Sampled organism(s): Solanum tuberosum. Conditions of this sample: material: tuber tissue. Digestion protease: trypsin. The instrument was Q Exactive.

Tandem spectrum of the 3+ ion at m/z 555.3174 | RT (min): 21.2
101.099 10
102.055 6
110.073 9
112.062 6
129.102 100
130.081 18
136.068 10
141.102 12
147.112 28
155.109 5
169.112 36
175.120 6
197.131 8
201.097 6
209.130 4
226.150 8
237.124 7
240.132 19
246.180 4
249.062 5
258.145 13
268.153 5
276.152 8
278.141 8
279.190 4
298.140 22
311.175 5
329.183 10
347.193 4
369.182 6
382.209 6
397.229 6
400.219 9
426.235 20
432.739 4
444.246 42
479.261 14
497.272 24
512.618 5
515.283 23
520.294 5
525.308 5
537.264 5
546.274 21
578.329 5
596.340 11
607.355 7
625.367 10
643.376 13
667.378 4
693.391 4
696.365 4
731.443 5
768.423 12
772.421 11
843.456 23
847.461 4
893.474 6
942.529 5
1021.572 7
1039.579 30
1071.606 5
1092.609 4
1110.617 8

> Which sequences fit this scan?
KPAEKAPVAEKAPAEK
ID confidence: very strong, 99%
Could also be: none

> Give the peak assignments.
mz,ion
129.102,y1-H2O
444.246,y4
1039.579,y10
147.112,y1
497.272,y5-H2O
843.456,y8
515.283,y5
298.140,int(PAE)
426.235,b4
240.132,int(APA)
643.376,y6
258.145,y5^2
768.423,y15^2
596.340,int(PVAEKA)
772.421,y7
625.367,b6
329.183,y3-H2O
400.219,int(AEKA)
276.152,y2
1110.617,y11
197.131,int(PV)
607.355,b6-H2O
1021.572,b10
102.055,Imm-E
520.294,y10^2
512.618,y15^3
942.529,y9
1092.609,y11-H2O
347.193,y3
209.130,b2-NH3